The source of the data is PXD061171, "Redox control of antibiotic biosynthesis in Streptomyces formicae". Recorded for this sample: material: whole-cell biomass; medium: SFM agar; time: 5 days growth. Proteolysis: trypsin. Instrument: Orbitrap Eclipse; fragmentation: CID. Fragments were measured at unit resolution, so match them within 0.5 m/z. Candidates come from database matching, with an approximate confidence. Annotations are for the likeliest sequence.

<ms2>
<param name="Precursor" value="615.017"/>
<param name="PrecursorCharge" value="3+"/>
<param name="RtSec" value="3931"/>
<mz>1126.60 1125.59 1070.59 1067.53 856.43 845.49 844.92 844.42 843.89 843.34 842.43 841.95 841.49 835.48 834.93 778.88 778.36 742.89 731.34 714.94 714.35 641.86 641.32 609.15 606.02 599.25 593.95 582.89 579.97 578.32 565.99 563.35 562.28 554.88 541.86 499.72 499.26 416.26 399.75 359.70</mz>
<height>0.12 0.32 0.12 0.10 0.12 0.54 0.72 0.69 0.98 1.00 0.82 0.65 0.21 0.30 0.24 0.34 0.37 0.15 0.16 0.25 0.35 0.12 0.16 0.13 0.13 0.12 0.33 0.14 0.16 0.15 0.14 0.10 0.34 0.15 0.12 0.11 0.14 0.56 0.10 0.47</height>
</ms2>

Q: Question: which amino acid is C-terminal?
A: R, that is, arginine.

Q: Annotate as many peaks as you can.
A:
416.26  y4+
731.34  y7+
1125.59  y11+
562.28  b3+
359.70  b4++
714.35  b11++
742.89  b12++
778.36  b13++
834.93  b14++
599.25  y6-NH3+
609.15  prec-H2O+++
1126.60  y11+ isotope

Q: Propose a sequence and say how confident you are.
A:
1. (tmtpro)-GAERPALLDAEGALR | 0.99

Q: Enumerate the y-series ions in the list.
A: y4, y7 and y11.

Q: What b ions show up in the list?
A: b3, b4, b11, b12, b13 and b14.